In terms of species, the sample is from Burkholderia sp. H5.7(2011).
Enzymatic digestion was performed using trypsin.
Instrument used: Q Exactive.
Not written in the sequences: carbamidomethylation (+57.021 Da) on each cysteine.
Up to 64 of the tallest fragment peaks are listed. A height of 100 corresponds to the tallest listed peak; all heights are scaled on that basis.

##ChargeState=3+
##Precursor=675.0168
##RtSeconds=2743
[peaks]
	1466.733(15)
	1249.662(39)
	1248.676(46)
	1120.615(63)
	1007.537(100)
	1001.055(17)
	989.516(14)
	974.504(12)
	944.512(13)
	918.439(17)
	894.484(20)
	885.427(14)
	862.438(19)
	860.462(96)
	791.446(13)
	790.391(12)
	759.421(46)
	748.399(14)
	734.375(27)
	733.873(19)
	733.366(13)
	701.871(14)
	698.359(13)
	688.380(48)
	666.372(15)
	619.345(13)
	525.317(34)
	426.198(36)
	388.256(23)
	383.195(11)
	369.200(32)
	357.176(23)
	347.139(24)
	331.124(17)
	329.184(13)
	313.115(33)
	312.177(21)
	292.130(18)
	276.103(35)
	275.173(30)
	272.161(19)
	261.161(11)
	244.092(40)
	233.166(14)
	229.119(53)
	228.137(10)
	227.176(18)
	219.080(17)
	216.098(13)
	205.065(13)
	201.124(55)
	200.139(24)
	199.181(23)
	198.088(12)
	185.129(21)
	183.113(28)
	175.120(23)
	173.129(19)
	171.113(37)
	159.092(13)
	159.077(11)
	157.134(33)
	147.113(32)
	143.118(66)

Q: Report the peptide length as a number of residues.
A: It has 19 residues.

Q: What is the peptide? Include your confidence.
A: IDQSIAM[+15.9949]GALFTAYHLGAK
Reliability: 99%

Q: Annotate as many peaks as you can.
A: 1007.537 y9; 860.462 y8; 143.118 internal LG-CO; 1120.615 y10; 201.124 a2; 229.119 b2; 688.380 y6; 759.421 y7; 1248.676 y12; 244.092 internal DQ; 171.113 internal LG; 426.198 b4-H2O; 276.103 internal AM[+15.9949]G; 525.317 y5; 313.115 internal DQS-H2O; 157.134 internal IA-CO; 147.113 y1; 275.173 y3; 734.375 y14^2+ iso1; 347.139 internal AM[+15.9949]GA; 200.139 y2-H2O; 357.176 b3; 388.256 y4; 185.129 internal IA; 733.873 y14^2+; 272.161 internal SIA; 331.124 internal DQS; 219.080 internal AM[+15.9949]; 1466.733 y14; 233.166 internal LF-CO; 885.427 b9-H2O; 989.516 y9-H2O; 205.065 internal M[+15.9949]G; 329.184 a3; 698.359 y13^2+; 216.098 internal QS; 198.088 internal QS-H2O; 261.161 internal LF